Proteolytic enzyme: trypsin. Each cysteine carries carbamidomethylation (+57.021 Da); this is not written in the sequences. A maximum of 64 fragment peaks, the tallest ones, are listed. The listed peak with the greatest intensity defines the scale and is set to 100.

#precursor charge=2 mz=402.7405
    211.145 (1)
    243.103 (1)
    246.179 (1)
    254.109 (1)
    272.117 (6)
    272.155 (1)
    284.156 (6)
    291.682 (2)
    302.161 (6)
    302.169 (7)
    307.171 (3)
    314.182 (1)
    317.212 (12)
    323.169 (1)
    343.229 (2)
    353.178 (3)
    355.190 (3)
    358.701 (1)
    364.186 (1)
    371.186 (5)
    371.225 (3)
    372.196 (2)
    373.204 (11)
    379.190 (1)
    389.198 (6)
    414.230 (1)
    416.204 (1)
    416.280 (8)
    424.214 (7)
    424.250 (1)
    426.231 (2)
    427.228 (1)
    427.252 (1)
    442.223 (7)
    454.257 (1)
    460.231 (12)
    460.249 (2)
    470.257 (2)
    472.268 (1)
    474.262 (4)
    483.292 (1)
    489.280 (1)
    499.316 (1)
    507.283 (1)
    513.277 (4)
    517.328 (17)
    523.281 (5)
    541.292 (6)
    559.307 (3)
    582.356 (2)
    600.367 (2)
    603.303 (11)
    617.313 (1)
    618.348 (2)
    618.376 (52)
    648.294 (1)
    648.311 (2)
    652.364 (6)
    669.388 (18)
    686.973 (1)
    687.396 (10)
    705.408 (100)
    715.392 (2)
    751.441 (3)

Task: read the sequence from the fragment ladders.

From precursor m/z 402.7405 and charge 2+, the neutral mass comes to 803.466 Da.

In the y series, reading runs from the C-terminus and begins at water plus a proton (19.018):
y2 246.179: +227.161 = a gap that fits K + V (order open)
y3 317.212: +71.033 = A
y4 416.280: +99.068 = V
y5 517.328: +101.048 = T
y6 618.376: +101.048 = T
y7 705.408: +87.032 = S
Remainder from the last y ion to MH+: 99.07 = V

The b ladder begins at 1.007 (a proton) and is read from the N-terminus:
b? 389.198: +388.191 = a stretch of undetermined residues
b? 559.307: +170.109 = a gap that fits A + V, or G + L/I (order open)
End of the b ladder to MH+ - H2O: 227.16 = a gap that fits A + R, or K + V (order open)

Combined: VSTTVA(227.161 Da). These steps give only the mass of each gap.

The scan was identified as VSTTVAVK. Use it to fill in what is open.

227.161 = VK (calculated 227.163)
Whole peptide: calculated 803.475 Da, measured 803.466.

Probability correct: 99%
Ion assignments:
- 705.408: y7
- 618.376: y6
- 517.328: y5
- 317.212: y3
- 373.204: internal-TTVA
- 687.396: y7-H2O
- 416.280: y4
- 302.169: internal-TTV
- 284.156: internal-TTV-H2O
- 389.198: b4
- 541.292: b6-H2O
- 371.186: b4-H2O
- 371.225: internal-TVAV
- 559.307: b6
- 600.367: y6-H2O
- 470.257: b5-H2O
- 272.155: internal-TVA
- 246.179: y2
- 499.316: y5-H2O